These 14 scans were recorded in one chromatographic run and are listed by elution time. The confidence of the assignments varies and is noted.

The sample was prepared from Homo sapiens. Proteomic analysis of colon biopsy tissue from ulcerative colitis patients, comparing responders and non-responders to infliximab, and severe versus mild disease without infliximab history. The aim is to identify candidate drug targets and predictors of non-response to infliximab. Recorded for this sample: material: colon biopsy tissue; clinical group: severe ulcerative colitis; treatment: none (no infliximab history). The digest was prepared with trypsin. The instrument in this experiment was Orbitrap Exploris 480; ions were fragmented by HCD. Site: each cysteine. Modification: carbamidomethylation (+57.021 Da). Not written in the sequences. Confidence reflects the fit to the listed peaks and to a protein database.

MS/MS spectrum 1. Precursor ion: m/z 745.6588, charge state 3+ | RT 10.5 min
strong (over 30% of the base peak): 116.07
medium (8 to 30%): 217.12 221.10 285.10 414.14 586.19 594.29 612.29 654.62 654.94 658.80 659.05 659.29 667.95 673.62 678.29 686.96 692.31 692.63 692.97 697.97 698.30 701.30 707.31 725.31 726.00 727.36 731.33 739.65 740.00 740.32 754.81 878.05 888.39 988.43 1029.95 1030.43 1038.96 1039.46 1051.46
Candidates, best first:
1. M[+15.9949]HEGDEGPGHHHK[+43.0058]PGLGEGTP, probability 35%
2. something else, probability 65%
Measured neutral mass: 2233.955 Da
Interpreted peaks:
116.07	y1
285.10	b2
754.81	b13^2
586.19	b5
221.10	b2-CH4SO
217.12	y2
888.39	b16^2
739.65	precursor-H2O^3
727.36	y8
414.14	b3
612.29	y7-H2O

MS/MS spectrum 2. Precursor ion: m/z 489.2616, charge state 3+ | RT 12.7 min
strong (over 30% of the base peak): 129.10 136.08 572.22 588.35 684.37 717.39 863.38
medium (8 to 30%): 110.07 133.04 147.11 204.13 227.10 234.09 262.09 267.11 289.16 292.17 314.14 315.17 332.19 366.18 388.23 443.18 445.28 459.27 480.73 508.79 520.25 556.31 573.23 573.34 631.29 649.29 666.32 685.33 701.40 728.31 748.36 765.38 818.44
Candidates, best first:
1. EHVK[+43.0058]EVQQLQGK, probability 90%
Measured neutral mass: 1464.763 Da
Interpreted peaks:
129.10	y1-H2O
684.37	y6-NH3
649.29	b5-NH3
573.34	y5
445.28	y4
666.32	b5
556.31	y5-NH3
204.13	y2
765.38	b6
267.11	b2
110.07	Imm-H
315.17	y3-NH3
748.36	b6-NH3
520.25	b4-NH3
147.11	y1
332.19	y3
366.18	b3

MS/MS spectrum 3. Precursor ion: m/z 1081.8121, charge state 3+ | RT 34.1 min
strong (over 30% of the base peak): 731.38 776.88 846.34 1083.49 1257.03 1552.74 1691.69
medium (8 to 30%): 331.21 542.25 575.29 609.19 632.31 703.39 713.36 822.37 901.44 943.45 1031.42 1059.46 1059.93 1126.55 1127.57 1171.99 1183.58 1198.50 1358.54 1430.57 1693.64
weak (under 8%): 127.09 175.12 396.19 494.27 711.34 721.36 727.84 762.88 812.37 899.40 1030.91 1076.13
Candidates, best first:
1. GPP[+15.9949]GHLGVP[+15.9949]GPQGPSGQP[+15.9949]GYCDPSSCSAYGVR, probability 35%
2. something else, probability 65%
Measured neutral mass: 3242.414 Da
Interpreted peaks:
731.38	b8
1083.49	y10
846.34	y15^2
1257.03	y24^2
1691.69	y15
1552.74	b17
776.88	b17^2
609.19	int(P[+15.9949]GYCD)
1358.54	y12
1126.55	b12
1198.50	y11
1183.58	b13
575.29	b6
901.44	b10
713.36	b8-H2O
703.39	a8
1031.42	y19^2 13C
542.25	y10^2
943.45	b20^2
1171.99	y22^2
632.31	b7
331.21	y3
494.27	y4
899.40	y8
396.19	int(P[+15.9949]GPQ)
1076.13	precursor-NH3^3
127.09	a2
175.12	y1
1030.91	y19^2
812.37	y7

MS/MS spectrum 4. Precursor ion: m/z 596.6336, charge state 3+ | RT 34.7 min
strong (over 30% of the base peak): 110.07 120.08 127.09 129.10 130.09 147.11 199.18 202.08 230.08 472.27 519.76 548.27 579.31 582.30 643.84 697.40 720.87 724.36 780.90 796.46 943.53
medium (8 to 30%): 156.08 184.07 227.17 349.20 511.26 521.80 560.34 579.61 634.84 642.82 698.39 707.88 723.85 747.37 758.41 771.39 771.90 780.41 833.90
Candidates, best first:
1. NDTK[+43.0058]EDVFVHQTAIK, probability 85%
2. something else, probability 15%
Measured neutral mass: 1786.879 Da
Interpreted peaks:
643.84	y11^2
697.40	y6
579.31	y10^2
230.08	b2
129.10	y1-H2O
147.11	y1
943.53	y8
120.08	Imm-F
796.46	y7
720.87	y12-NH3^2
472.27	y8^2
202.08	a2
130.09	y1-NH3
110.07	Imm-H
560.34	y5
634.84	y11-H2O^2
521.80	y9^2
349.20	y6^2
771.90	y13-NH3^2 13C
771.39	y13-NH3^2

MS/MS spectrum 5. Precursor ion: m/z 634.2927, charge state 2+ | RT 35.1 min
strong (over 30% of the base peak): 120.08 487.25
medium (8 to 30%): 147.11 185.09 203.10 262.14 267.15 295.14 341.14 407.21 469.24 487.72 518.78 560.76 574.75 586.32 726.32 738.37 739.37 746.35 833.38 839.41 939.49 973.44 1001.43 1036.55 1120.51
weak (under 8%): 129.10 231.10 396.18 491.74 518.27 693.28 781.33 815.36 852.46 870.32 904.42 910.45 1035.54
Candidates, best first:
1. FFS[-18.0106]ASCVPGADK, probability 90%
Measured neutral mass: 1266.571 Da
Interpreted peaks:
487.25	y5
120.08	Imm-F
973.44	y10
833.38	y8
267.15	a2
560.76	y11^2
295.14	b2
341.14	int(PGAD)
469.24	y5-H2O
746.35	y7
586.32	y6
1120.51	y11
262.14	y2
147.11	y1
129.10	y1-H2O
781.33	b7
815.36	y8-H2O
904.42	y9

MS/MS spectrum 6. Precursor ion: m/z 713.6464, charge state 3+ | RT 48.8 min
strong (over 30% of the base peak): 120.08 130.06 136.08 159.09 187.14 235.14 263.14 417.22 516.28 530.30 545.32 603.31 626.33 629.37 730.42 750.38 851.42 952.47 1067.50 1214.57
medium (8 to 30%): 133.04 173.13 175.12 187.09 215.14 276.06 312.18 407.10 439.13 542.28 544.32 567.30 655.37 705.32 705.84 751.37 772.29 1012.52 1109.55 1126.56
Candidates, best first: no reliable match
Measured neutral mass: 2137.917 Da

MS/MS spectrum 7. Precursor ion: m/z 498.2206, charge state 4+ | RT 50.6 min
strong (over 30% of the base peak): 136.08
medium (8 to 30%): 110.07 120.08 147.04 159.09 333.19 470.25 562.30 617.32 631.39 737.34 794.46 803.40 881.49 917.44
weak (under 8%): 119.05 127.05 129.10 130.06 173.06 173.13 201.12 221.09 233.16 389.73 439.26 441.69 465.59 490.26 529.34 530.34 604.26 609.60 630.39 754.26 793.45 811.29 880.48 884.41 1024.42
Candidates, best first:
1. YGDNN[+0.9840]HSQGVNWFHWK, probability 40%
2. YGDN[+0.9840]NHSQGVNWFHWK, probability 40%
3. something else, probability 20%
Measured neutral mass: 1988.853 Da
Interpreted peaks for the leading candidate:
136.08	Imm-Y
159.09	Imm-W
617.32	y4
917.44	y6
470.25	y3
110.07	Imm-H
333.19	y2
803.40	y5
120.08	Imm-F
129.10	y1-H2O
609.60	y15^3
173.06	int(GD)
221.09	b2

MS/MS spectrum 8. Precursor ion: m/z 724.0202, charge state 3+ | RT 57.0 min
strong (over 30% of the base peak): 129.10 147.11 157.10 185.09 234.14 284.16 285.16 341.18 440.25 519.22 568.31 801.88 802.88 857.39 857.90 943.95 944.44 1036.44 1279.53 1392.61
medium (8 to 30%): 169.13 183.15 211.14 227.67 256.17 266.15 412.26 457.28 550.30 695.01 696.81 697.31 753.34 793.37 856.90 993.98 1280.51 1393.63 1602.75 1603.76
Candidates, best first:
1. SPVGVQPILNEHT[-18.0106]FCAGM[+15.9949]SK, probability 70%
2. SPVGVQPILNE[-18.0106]HTFCAGM[+15.9949]SK, probability 5%
3. SPVGVQPILNEHTFCAGM[+15.9949]S[-18.0106]K, probability 5%
4. something else, probability 20%
Measured neutral mass: 2169.039 Da
Interpreted peaks for the leading candidate:
157.10	a2
185.09	b2
801.88	y14^2
857.39	y15-NH3^2
341.18	b4
1279.53	y11
440.25	b5
284.16	b3
568.31	b6
129.10	y1-H2O
285.16	int(GVQ)
234.14	y2
1036.44	y9
943.95	y17^2
147.11	y1
1392.61	y12
211.14	int(PI)
1603.76	y14 13C
856.90	y15-H2O^2
183.15	int(PI-CO)
697.31	y12^2 13C
793.37	y14-NH3^2
412.26	a5
1602.75	y14
696.81	y12^2
256.17	a3
695.01	y19^3
266.15	b3-H2O
753.34	y13^2
550.30	b6-H2O

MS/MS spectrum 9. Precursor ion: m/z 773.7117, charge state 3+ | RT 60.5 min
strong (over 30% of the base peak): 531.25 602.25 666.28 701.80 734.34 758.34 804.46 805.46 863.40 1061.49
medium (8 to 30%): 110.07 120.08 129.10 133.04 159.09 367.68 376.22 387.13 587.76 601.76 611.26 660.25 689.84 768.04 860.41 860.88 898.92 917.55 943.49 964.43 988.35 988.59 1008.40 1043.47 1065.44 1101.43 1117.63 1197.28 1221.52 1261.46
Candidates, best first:
1. KGDT[-18.0106]FSCMVGHEALPLAFTQK, probability 15%
2. KGD[-18.0106]TFSCMVGHEALPLAFTQK, probability 15%
3. KGDTFS[-18.0106]CMVGHEALPLAFTQK, probability 10%
4. something else, probability 60%
Measured neutral mass: 2318.113 Da
Interpreted peaks for the leading candidate:
804.46	y7
701.80	b13^2
758.34	b14^2
531.25	b5
863.40	b16^2
666.28	b12^2
110.07	Imm-H
768.04	precursor-NH3^3
988.59	y9
133.04	Imm-C(cam)
1117.63	y10
898.92	b17^2
601.76	b11^2
129.10	y1-H2O
376.22	y3
1065.44	b10
120.08	Imm-F
917.55	y8

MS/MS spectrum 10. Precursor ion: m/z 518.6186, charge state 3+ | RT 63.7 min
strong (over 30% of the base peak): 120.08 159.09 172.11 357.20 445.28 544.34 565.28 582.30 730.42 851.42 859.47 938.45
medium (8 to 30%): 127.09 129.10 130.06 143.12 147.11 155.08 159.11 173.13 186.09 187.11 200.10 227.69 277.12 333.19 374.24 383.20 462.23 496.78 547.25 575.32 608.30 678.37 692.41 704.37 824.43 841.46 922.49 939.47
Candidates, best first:
1. QAPGK[+43.0058]GLEWVANIK, probability 80%
2. something else, probability 20%
Measured neutral mass: 1552.834 Da
Interpreted peaks:
445.28	y4
730.42	y6
544.34	y5
159.09	Imm-W
172.11	a2
565.28	b6-NH3
859.47	y7
582.30	b6
357.20	y6-NH3^2
127.09	int(PG-CO)
155.08	int(PG)
129.10	y1-H2O
383.20	int(PGK[+43.0058]G)
704.37	b13^2
147.11	y1
841.46	y7-H2O
374.24	y3
186.09	int(AN)
200.10	b2
824.43	b8

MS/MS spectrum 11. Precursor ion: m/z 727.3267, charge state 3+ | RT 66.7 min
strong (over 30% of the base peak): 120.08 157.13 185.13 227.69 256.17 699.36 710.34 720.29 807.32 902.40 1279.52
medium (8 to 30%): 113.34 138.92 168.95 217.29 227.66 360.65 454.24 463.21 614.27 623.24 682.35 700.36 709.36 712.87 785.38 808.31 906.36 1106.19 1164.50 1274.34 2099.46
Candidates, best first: no peptide assigned
Measured neutral mass: 2178.958 Da

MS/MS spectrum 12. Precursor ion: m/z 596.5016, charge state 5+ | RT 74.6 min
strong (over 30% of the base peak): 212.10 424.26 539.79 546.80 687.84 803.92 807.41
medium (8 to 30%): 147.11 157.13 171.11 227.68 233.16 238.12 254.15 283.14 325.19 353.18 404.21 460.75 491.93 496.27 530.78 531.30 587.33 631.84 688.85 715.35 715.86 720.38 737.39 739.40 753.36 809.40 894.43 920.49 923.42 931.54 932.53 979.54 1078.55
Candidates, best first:
1. VADALT[-18.0106]NAVAHVDDMPNALSALSDLHAHK, probability 10%
2. VADALTNAVAHVD[-18.0106]DMPNALSALSDLHAHK, probability 10%
3. VADALTNAVAHVDD[-18.0106]MPNALSALSDLHAHK, probability 10%
4. VAD[-18.0106]ALTNAVAHVDDMPNALSALSDLHAHK, probability 10%
5. something else, probability 60%
Measured neutral mass: 2977.472 Da
Interpreted peaks for the leading candidate:
539.79	y10^2
687.84	b14^2
807.41	y7
212.10	int(PN)
460.75	y8^2
496.27	y9^2
753.36	b15^2
491.93	y14^3
720.38	y6
920.49	y8
404.21	y7^2
737.39	y14^2
171.11	b2
631.84	y12^2
530.78	y10-H2O^2
809.40	y23^3
283.14	int(PNA)
147.11	y1

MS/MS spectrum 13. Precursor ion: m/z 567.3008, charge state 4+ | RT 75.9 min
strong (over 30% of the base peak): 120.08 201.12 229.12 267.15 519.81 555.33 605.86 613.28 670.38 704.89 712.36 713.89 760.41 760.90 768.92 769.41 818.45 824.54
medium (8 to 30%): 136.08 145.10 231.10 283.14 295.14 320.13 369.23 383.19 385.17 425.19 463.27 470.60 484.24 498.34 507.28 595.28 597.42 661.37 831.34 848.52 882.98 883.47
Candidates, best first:
1. DLTATEVQS[-18.0106]ETALLTWRPPR, probability 55%
2. DLTATEVQSE[-18.0106]TALLTWRPPR, probability 30%
3. something else, probability 15%
Measured neutral mass: 2265.174 Da
Interpreted peaks for the leading candidate:
201.12	a2
704.89	y12^2
605.86	y10^2
768.92	y13^2
818.45	y14^2
760.41	y13-NH3^2
613.28	b6-H2O
712.36	b7-H2O
229.12	b2
555.33	y9^2
670.38	y11^2
519.81	y8^2
231.10	int(TE)
484.24	b5-H2O
661.37	y11-H2O^2
383.19	b4-H2O
463.27	y7^2
369.23	y3
882.98	y15^2

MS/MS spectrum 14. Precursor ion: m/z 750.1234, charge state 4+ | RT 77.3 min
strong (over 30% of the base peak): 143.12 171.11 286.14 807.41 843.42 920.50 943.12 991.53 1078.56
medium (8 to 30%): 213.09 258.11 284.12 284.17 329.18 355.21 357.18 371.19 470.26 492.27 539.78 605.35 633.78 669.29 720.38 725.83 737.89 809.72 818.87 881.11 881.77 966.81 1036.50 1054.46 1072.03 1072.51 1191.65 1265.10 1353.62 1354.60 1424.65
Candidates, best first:
1. VADALTNAVAHVDDMPN[+0.9840]ALSALSDLHAHK, probability 90%
Measured neutral mass: 2996.464 Da
Interpreted peaks:
143.12	a2
1078.56	y10
171.11	b2
807.41	y7
286.14	b3
920.50	y8
843.42	y24^3
991.53	y9
943.12	y27^3
284.12	int(PN[+0.9840]A)
357.18	b4
737.89	y14^2
881.11	y25^3
1191.65	y11
213.09	int(PN[+0.9840])
258.11	int(ADA)
539.78	y10^2
720.38	y6
1036.50	y19^2
966.81	y28^3
881.77	b26^3
492.27	y4
605.35	y5
371.19	int(ADAL)
1072.03	y20^2
284.17	y2
355.21	y3
329.18	a4
809.72	y23^3
470.26	b5